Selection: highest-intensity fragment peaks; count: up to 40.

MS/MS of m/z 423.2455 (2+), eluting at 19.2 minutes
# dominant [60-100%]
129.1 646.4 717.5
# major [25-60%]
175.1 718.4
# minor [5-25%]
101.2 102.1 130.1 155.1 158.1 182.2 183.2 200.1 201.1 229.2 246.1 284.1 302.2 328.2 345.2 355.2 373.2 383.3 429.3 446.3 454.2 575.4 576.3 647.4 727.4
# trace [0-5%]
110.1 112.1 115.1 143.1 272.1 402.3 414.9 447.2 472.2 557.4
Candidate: KAAETVAR
Probability correct: 99%
Modifications: none | Calculated mass: 844.4767 Da | Precursor error: -0.3 ppm | Explained intensity: 68% | Protein match: Small ribosomal subunit protein uS11c (rps11, Q7YKX3) | Residues the ladder does not order: none
Ion assignments: 175.1: y1 +R; 246.1: y2 +A; 345.2: y3 +V; 446.3: y4 +T; 575.4: y5 +E; 646.4: y6 +A; 717.5: y7 +A; 200.1: b2 +KA; 158.1: y1-NH3; 229.2: y2-NH3; 328.2: y3-NH3; 429.3: y4-NH3; 557.4: y5-H2O; 182.2: b2-H2O; 183.2: b2-NH3; 383.3: b4-NH3; 101.2: a1; 447.2: y4 isotope; 576.3: y5 isotope; 647.4: y6 isotope; 718.4: y7 isotope

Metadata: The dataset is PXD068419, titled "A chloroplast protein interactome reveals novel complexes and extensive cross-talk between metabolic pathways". The sample under study is from Chlamydomonas reinhardtii. Affinity purification-mass spectrometry of Venus-3xFLAG-tagged chloroplast proteins in Chlamydomonas reinhardtii was used to map chloroplast protein-protein interactions. Each tagged bait line was purified twice from independently grown cultures, and co-purifying proteins were identified by LC-MS/MS. Conditions of this sample: material: cells; genotype: expressing Venus-3xFLAG-tagged chloroplast protein; treatment: anti-FLAG affinity purification; medium: TP medium, air bubbling, 150 umol photons m-2 s-1 light; extract: FLAG pull-down eluate, in-gel tryptic digest. Enzyme used for proteolysis: trypsin. Spectra were acquired on Orbitrap Fusion Lumos. Fragments were measured at unit resolution, so match them within 0.5 m/z.